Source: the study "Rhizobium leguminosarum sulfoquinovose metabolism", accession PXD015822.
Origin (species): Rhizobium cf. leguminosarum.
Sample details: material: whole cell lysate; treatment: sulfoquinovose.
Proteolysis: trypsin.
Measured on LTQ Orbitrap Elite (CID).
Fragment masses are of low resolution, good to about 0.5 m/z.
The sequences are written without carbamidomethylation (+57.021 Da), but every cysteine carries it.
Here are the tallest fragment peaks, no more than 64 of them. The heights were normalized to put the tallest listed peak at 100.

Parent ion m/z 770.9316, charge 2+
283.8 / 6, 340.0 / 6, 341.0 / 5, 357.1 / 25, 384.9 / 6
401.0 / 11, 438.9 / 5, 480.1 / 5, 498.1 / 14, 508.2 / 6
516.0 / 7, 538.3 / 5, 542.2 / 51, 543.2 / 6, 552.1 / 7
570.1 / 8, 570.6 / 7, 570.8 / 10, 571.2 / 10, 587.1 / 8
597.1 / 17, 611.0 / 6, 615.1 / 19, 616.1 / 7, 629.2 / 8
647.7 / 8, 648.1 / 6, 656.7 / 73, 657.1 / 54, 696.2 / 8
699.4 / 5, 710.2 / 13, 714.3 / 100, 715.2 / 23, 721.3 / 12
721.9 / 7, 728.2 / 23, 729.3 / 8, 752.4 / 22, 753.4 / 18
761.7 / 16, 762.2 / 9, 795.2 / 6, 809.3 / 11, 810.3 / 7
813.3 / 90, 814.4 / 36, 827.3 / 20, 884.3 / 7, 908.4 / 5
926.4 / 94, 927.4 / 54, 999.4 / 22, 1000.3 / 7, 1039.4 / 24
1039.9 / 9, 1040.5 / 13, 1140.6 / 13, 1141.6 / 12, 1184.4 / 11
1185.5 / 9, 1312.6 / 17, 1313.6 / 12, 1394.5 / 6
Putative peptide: VEGDTIIVGN[+0.9840]GKPIK
Assignment confidence: 90%
PTMs: deamidation on N10
Monoisotopic mass: 1539.8508 Da
Intensity explained: 76%
Backbone bonds with an ion: 11 of 14
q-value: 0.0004
Precursor neutral mass: 1539.849 Da
Identified fragments:
283.8 / 6 "?", 340.0 / 6 "?", 341.0 / 5 "?", 357.1 / 25 "y3", 384.9 / 6 "?"
401.0 / 11 "b4", 438.9 / 5 "?", 480.1 / 5 "?", 498.1 / 14 "?", 508.2 / 6 "?"
516.0 / 7 "?", 538.3 / 5 "?", 542.2 / 51 "y5", 543.2 / 6 "y5 13C", 552.1 / 7 "?"
570.1 / 8 "?", 570.6 / 7 "?", 570.8 / 10 "y11^2", 571.2 / 10 "?", 587.1 / 8 "a6"
597.1 / 17 "b6-H2O", 611.0 / 6 "?", 615.1 / 19 "b6", 616.1 / 7 "b6 13C", 629.2 / 8 "?"
647.7 / 8 "y13-H2O^2", 648.1 / 6 "?", 656.7 / 73 "y13^2", 657.1 / 54 "?", 696.2 / 8 "y7-H2O"
699.4 / 5 "?", 710.2 / 13 "b7-H2O", 714.3 / 100 "y7", 715.2 / 23 "y7 13C", 721.3 / 12 "y14^2"
721.9 / 7 "?", 728.2 / 23 "b7", 729.3 / 8 "b7 13C", 752.4 / 22 "?", 753.4 / 18 "?"
761.7 / 16 "p-H2O^2", 762.2 / 9 "?", 795.2 / 6 "y8-H2O", 809.3 / 11 "b8-H2O", 810.3 / 7 "?"
813.3 / 90 "y8", 814.4 / 36 "y8 13C", 827.3 / 20 "b8", 884.3 / 7 "b9", 908.4 / 5 "y9-H2O"
926.4 / 94 "y9", 927.4 / 54 "y9 13C", 999.4 / 22 "b10", 1000.3 / 7 "b10 13C", 1039.4 / 24 "y10"
1039.9 / 9 "?", 1040.5 / 13 "?", 1140.6 / 13 "y11", 1141.6 / 12 "?", 1184.4 / 11 "b12"
1185.5 / 9 "b12 13C", 1312.6 / 17 "y13", 1313.6 / 12 "y13 13C", 1394.5 / 6 "b14"